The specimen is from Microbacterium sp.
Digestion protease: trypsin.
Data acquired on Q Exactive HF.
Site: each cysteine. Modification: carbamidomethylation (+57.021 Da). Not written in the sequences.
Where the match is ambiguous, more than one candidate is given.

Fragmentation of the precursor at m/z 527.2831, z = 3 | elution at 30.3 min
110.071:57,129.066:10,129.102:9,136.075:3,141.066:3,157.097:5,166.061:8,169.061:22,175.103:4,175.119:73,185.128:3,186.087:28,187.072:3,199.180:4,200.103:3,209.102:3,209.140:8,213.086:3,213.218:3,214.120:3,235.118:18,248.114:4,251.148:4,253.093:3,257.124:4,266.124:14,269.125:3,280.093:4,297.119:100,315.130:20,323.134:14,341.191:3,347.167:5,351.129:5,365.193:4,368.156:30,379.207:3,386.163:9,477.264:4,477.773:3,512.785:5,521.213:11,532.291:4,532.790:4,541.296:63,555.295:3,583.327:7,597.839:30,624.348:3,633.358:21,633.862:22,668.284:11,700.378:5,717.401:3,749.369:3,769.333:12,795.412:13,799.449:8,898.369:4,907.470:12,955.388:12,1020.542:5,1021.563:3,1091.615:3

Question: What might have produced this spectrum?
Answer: EGQAIGAHVTLRGDR
Match confidence: high, 99%

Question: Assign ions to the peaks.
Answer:
imm. H 110.071
internal GA 129.066
b2-H2O 169.061
y1 175.119
internal AI 185.128
internal GQ 186.087
b2 187.072
internal QA 200.103
internal AH 209.102
internal GQA 257.124
internal GAH 266.124
b3-H2O 297.119
b3 315.130
y3 347.167
internal GAHV 365.193
b4-H2O 368.156
internal IGAH 379.207
b4 386.163
y8^2 477.264
y9^2 512.785
y10-H2O^2 532.291
y10-H2O^2 iso1 532.790
y10^2 541.296
y11^2 597.839
y12-H2O^2 624.348
y12^2 633.358
y12^2 iso1 633.862
y6-NH3 700.378
y6 717.401
y7-NH3 799.449
Probably co-isolated: VGETFACDR (2+), giving b2 157.097, y4 521.213, y5 668.284, y6 769.333, y7 898.369, y8 955.388